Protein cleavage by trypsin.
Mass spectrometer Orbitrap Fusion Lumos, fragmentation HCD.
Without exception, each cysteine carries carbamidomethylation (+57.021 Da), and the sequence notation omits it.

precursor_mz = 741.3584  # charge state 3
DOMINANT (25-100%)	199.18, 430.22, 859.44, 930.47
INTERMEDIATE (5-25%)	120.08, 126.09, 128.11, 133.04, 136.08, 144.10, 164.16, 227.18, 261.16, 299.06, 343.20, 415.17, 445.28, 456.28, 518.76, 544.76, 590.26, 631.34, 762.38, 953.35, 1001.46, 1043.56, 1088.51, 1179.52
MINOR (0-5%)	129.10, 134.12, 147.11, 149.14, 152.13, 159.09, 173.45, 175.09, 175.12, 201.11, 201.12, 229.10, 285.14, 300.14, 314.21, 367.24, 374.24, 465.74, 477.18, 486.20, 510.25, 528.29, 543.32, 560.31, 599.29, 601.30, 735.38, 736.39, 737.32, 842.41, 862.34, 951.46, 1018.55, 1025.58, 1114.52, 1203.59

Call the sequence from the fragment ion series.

With a charge of 3+, the precursor at m/z 741.3584 amounts to 2221.053 Da as a neutral molecule.

y ions in order from the C-terminus, measured from water plus a proton (19.018):
y1 147.11: +128.09 = K
y2 261.16: +114.05 = N
y3 374.24: +113.08 = L/I
y4 445.28: +71.04 = A
y5 560.31: +115.03 = D
y6 631.34: +71.03 = A
y7 762.38: +131.04 = M
y8 859.44: +97.06 = P
y9 930.47: +71.03 = A
y10 1043.56: +113.09 = L/I
y11 1203.59: +160.03 = C(+57.02)
From the last y ion to the whole peptide (MH+): 1018.47 = a gap (residues unknown)

The b-ion series, read from the N-terminus, with a start of 1.007 (one proton):
b2 227.18: +226.17 = a gap consistent with L/I + L/I
b3 314.21: +87.03 = S
b5 456.28: +142.07 = a gap consistent with A + A
b6 543.32: +87.04 = S
b 1179.52: +636.20 = a gap (residues unknown)

b 543.32 plus y 1203.59 differs from the neutral mass plus two protons by 476.16 = a gap (residues unknown)

These steps get as far as <226.17>S<142.07>S<476.16>CLAPMADALNK, leaving the gaps open. Mass does not tell L from I, so L stands for either.

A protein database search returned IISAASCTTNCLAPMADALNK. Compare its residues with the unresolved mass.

226.17: II, 226.168 by calculation
142.07: AA, 142.074 by calculation
476.16: C(cam)TTN, 476.169 by calculation
Whole peptide: calculated 2221.054 Da, measured 2221.053.

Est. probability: 0.99
Peak annotations: 129.10 y1-H2O; 133.04 C(cam) immonium; 147.11 y1; 199.18 a2; 201.11 internal-PM-CO; 201.12 internal-IS; 227.18 b2; 229.10 internal-PM; 261.16 y2; 300.14 internal-APM; 314.21 b3; 343.20 internal-ISAA; 367.24 b4-H2O; 374.24 y3; 415.17 internal-PMAD; 430.22 y8^2; 445.28 y4; 456.28 b5; 465.74 y9^2; 477.18 internal-CTTN; 486.20 internal-PMADA; 543.32 b6; 560.31 y5; 599.29 internal-PMADAL; 631.34 y6; 762.38 y7; 842.41 y8-NH3; 859.44 y8; 930.47 y9; 1043.56 y10; 1179.52 b11; 1203.59 y11